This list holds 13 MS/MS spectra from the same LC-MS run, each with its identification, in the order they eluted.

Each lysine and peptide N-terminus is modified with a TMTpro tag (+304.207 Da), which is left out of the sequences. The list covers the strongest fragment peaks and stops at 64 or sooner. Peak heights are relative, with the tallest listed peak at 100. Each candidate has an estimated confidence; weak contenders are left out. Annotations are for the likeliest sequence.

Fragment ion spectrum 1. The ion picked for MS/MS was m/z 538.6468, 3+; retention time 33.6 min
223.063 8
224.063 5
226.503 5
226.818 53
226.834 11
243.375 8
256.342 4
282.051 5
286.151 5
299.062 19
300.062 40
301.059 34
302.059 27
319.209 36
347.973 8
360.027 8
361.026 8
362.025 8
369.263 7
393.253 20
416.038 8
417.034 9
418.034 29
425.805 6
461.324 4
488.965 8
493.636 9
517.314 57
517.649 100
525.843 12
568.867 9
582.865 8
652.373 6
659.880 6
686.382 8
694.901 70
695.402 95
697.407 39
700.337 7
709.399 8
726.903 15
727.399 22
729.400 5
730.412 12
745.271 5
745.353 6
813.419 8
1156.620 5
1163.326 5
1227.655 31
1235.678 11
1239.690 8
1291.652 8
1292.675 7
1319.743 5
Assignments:
b1 2+ 369.263
b2 2+ 425.805
b3 2+ 461.324
b4 2+ 525.843
b5 2+ 582.865
y2-NH3 286.151
y6-CH4SO 700.337
y7-CH4SO 813.419
precursor-CH4SO 3+ 517.314
precursor-CH4SO 3+ 13C 517.649
Proposed peptide: KIAENM(+15.99)QR (prob. 0.90)

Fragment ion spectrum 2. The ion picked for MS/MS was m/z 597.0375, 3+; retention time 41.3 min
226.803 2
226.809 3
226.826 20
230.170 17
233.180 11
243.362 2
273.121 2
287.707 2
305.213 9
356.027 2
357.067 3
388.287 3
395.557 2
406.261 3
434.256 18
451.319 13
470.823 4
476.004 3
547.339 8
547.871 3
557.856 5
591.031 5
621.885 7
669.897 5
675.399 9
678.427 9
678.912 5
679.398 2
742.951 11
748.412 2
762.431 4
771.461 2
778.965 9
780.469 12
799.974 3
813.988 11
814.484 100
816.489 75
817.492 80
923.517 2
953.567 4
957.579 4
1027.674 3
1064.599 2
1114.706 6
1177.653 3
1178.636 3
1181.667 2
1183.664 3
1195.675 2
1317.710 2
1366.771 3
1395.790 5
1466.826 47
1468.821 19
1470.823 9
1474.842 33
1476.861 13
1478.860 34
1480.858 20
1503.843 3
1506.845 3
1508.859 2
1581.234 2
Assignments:
y1 451.319
y3 2+ 470.823
y4 1027.674
y5 1114.706
y5 2+ 557.856
y6 2+ 621.885
y7 2+ 678.427
b1 434.256
b2 547.339
b3 675.399
b4 762.431
b7 2+ 669.897
a1 406.261
precursor-H2O 3+ 591.031
tag ion 305.213
Proposed peptide: ELQSSGKK (prob. 0.90)

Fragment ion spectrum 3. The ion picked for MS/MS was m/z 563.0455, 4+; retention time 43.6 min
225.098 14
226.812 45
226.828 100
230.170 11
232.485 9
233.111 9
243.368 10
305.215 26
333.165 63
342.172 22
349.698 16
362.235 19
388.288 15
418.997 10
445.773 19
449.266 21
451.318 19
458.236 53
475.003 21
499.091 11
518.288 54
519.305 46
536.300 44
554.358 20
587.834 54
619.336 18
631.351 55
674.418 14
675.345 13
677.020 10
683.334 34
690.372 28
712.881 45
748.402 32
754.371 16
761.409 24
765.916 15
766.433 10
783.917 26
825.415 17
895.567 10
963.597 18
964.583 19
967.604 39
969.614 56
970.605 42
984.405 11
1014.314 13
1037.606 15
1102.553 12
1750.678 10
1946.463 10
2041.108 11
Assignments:
y4 458.236
y5 2+ 445.773
y6 1037.606
y6 2+ 519.305
y7 2+ 587.834
y8 2+ 631.351
y9 2+ 712.881
y10 2+ 748.402
y11 2+ 783.917
b1 362.235
b2 449.266
b3 536.300
b4 683.334
b5 754.371
b6 825.415
b3-H2O 518.288
b4-CH4SO 619.336
b5-CH4SO 690.372
b6-CH4SO 761.409
int(SH) 225.098
tag ion 305.215
Proposed peptide: GSSM(+15.99)AAYSHFKPADR (prob. 0.99)

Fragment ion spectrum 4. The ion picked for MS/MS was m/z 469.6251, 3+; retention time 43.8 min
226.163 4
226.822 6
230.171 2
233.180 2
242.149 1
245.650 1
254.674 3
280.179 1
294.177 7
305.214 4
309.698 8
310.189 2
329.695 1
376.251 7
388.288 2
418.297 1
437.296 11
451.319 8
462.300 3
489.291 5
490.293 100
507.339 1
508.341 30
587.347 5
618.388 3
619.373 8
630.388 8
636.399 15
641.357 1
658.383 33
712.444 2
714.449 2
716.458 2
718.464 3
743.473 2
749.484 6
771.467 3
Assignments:
y1 451.319
y1 2+ 226.163
y2 508.341
y2 2+ 254.674
y3 636.399
y4 749.484
b1 376.251
b2 490.293
b3 587.347
b4 658.383
b5 771.467
y3-H2O 618.388
y3-NH3 619.373
y3-NH3 2+ 310.189
b4-NH3 641.357
a2 462.300
a4 630.388
a5 743.473
int(IQ) 242.149
tag ion 305.214
Proposed peptide: ANPAIQGK (prob. 0.99)

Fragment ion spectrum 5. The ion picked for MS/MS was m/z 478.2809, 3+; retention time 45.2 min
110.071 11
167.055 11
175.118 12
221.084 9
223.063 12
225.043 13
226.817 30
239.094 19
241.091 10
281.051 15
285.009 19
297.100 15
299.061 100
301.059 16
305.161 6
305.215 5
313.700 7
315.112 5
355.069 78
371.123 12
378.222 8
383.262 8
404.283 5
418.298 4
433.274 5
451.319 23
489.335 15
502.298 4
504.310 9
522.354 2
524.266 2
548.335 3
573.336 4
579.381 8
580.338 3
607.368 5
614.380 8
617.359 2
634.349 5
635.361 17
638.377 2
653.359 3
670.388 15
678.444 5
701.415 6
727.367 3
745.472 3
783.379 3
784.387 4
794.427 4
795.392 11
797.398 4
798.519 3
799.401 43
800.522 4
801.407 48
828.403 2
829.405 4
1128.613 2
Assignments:
y1 451.319
y2 614.380
y3 701.415
b1 404.283
b3 548.335
b4 635.361
b4-H2O 617.359
a4 607.368
tag ion 305.215
Proposed peptide: VSGSPSYK (prob. 0.90)

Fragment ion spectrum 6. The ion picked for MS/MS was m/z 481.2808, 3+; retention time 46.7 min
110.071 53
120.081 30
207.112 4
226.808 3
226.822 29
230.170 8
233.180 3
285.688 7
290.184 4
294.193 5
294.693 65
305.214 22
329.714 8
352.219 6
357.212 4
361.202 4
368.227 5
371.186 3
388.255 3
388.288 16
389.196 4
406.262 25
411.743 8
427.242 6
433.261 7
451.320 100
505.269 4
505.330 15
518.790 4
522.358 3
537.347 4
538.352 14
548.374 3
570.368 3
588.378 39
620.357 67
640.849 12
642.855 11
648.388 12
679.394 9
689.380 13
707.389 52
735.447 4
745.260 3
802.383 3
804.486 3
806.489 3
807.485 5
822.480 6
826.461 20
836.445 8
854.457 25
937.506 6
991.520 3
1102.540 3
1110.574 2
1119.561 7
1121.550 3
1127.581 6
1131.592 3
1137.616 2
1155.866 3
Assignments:
y1 451.320
y2 588.378
y2 2+ 294.693
y3 735.447
y3 2+ 368.227
y4 822.480
y4 2+ 411.743
y5 937.506
y6 2+ 518.790
b1 406.262
b2 505.330
b3 620.357
b4 707.389
b5 854.457
b6 991.520
y2-H2O 570.368
b4-H2O 689.380
b5-H2O 836.445
a4 679.394
a5 826.461
imm. H 110.071
imm. F 120.081
tag ion 305.214
Proposed peptide: TVDSFHK (prob. 0.99)

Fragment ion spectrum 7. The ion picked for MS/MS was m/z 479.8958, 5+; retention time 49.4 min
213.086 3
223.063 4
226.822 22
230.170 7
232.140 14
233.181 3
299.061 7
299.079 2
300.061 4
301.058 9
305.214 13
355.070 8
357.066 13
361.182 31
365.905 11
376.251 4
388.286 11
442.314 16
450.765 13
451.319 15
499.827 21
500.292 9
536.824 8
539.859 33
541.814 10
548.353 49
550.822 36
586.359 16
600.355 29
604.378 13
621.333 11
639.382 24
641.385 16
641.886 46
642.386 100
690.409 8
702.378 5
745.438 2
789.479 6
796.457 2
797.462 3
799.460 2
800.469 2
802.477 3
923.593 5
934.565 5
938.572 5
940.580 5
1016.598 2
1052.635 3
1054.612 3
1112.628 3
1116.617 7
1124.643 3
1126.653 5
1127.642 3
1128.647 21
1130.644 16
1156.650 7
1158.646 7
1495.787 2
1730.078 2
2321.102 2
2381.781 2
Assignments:
y1 451.319
y2 2+ 442.314
y3 2+ 499.827
y4 2+ 548.353
y4 3+ 365.905
b5 2+ 450.765
b7 2+ 550.822
b8 2+ 600.355
b7-H2O 2+ 541.814
tag ion 305.214
Proposed peptide: VDRPQVTVTPDKK (prob. 0.99)

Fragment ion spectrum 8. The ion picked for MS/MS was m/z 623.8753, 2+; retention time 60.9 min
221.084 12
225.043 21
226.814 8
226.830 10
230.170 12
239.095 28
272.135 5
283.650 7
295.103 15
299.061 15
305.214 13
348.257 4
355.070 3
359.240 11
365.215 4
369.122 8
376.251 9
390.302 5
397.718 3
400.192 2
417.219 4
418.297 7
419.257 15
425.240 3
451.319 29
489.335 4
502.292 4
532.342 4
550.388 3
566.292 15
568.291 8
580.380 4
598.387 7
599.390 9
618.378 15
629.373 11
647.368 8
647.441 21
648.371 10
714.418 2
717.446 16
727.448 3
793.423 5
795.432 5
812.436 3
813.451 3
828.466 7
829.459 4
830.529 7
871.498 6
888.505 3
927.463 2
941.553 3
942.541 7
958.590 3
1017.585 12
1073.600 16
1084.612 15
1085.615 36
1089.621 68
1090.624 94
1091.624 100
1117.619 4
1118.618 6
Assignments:
y3 417.219
y5 629.373
y7 871.498
b1 376.251
b2 489.335
b3 618.378
b4 717.446
b5 830.529
b6 958.590
y2-NH3 272.135
y3-NH3 400.192
b6-NH3 941.553
a1 348.257
tag ion 305.214
Proposed peptide: ALEVLQNR (prob. 0.90)

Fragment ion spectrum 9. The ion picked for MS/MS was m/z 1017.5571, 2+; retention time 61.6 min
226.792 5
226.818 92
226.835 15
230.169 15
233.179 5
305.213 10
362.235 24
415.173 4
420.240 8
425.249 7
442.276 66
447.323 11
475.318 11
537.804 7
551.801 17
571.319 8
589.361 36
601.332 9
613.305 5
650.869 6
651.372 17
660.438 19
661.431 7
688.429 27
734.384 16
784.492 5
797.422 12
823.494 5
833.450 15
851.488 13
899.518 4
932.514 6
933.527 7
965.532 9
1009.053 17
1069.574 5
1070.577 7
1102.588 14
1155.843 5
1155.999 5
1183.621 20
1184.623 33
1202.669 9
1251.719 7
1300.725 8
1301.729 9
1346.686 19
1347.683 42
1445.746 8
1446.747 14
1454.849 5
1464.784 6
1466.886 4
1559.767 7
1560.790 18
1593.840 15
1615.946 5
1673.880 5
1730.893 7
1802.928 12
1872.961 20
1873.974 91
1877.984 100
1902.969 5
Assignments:
y4 442.276
y5 571.319
y6 734.384
y7 833.450
y8 932.514
y9 1069.574
y11 1183.621
y12 1346.686
y13 1445.746
b1 362.235
b2 475.318
b3 589.361
b4 688.429
b5 851.488
b7 965.532
b8 1102.588
b8 2+ 551.801
b9 2+ 601.332
b10 1300.725
b10 2+ 650.869
y4-NH3 425.249
b9-NH3 1184.623
b11-NH3 1446.747
a2 447.323
a4 660.438
a5 823.494
precursor-NH3 2+ 1009.053
int(YGGH) 415.173
tag ion 305.213
b10 13C 1301.729
Proposed peptide: GLNVYGGHVVYEPVAR (prob. 0.99)

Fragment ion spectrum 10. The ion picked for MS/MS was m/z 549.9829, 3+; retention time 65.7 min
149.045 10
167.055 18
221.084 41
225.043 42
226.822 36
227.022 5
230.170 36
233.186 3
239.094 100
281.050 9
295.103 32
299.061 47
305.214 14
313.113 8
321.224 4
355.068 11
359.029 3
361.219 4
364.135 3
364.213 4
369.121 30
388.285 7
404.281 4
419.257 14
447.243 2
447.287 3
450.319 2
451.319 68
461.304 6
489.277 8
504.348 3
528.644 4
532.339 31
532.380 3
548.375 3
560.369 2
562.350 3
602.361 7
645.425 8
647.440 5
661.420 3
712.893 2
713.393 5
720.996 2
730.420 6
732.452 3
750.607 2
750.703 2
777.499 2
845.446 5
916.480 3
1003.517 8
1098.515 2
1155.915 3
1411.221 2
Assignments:
y3 361.219
y4 489.277
y5 602.361
y6 730.420
y7 845.446
y8 916.480
y9 1003.517
b1 419.257
b2 532.339
b3 645.425
b4 732.452
y6-NH3 713.393
a2 504.348
tag ion 305.214
Proposed peptide: NLLSADQLQSVR (prob. 0.99)

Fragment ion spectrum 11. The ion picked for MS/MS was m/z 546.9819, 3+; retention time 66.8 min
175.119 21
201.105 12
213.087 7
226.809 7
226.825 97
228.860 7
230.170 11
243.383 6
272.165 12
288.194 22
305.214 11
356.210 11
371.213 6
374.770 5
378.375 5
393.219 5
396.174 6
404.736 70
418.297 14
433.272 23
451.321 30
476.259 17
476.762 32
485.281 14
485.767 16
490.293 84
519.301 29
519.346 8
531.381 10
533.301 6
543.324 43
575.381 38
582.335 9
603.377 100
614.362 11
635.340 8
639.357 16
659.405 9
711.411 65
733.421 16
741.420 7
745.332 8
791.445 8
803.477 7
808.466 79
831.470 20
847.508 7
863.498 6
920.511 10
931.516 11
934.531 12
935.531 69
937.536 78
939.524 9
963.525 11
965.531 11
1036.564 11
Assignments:
y1 175.119
y5 543.324
y5 2+ 272.165
y6 614.362
y7 711.411
y7 2+ 356.210
y8 808.466
y8 2+ 404.736
y10 1036.564
b1 433.272
b2 490.293
b3 603.377
b5 831.470
y8-NH3 791.445
a3 575.381
a5 803.477
tag ion 305.214
Proposed peptide: QGIPMPPAPGITR (prob. 0.99)

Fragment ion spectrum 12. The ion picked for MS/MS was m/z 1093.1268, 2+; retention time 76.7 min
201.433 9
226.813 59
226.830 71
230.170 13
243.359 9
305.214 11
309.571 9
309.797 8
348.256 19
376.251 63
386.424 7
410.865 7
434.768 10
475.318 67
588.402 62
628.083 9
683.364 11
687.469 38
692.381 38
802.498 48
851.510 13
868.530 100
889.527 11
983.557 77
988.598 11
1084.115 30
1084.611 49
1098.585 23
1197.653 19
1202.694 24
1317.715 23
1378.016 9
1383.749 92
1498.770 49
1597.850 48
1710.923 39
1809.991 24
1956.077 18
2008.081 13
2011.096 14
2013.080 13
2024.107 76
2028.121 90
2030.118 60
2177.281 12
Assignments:
y4 868.530
y5 983.557
y6 1098.585
y7 1197.653
y9 1383.749
y9 2+ 692.381
y10 1498.770
y11 1597.850
y12 1710.923
y13 1809.991
b1 376.251
b2 475.318
b3 588.402
b4 687.469
b5 802.498
b6 889.527
b7 988.598
b9 1202.694
b10 1317.715
y4-NH3 851.510
a1 348.256
precursor-H2O 2+ 1084.115
precursor-NH3 2+ 1084.611
tag ion 305.214
Proposed peptide: AVLVDSVVDDKFNR (prob. 0.99)

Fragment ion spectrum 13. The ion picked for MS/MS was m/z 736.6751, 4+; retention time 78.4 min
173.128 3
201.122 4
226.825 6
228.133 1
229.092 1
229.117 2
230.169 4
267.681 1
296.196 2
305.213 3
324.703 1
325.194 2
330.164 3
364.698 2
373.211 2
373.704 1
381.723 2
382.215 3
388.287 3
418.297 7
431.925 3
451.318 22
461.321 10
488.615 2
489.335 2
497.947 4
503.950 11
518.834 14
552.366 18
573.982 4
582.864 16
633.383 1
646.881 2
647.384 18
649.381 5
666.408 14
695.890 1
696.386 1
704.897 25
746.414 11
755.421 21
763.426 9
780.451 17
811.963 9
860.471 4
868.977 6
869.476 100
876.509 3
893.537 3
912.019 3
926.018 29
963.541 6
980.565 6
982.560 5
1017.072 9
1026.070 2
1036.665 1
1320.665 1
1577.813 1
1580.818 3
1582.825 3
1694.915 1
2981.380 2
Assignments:
y1 451.318
y2 552.366
y3 666.408
y4 780.451
y5 893.537
y6 980.565
b1 418.297
b2 489.335
b3 2+ 461.321
b4 1036.665
b4 2+ 518.834
b5 2+ 582.864
b6 2+ 647.384
b7 2+ 704.897
b8 2+ 755.421
b9 2+ 811.963
b10 2+ 869.476
b11 2+ 926.018
b12 2+ 982.560
b13 2+ 1026.070
y2-H2O 2+ 267.681
y3-NH3 649.381
y3-H2O 2+ 324.703
y3-NH3 2+ 325.194
y4-NH3 763.426
y4-H2O 2+ 381.723
y4-NH3 2+ 382.215
y5-NH3 876.509
y6-NH3 963.541
b7-H2O 2+ 695.890
b7-NH3 2+ 696.386
b8-H2O 2+ 746.414
b10-H2O 2+ 860.471
b13-H2O 2+ 1017.072
int(IS-CO) 173.128
int(IS) 201.122
int(LN) 228.133
int(NN) 229.092
int(LD) 229.117
int(DTL) 330.164
tag ion 305.213
Proposed peptide: IAKDQEDTLDLISLNNTK (prob. 0.99)

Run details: Taxon: Bdellovibrio bacteriovorus HD100. Digest: trypsin. Acquisition instrument: Orbitrap Fusion Lumos.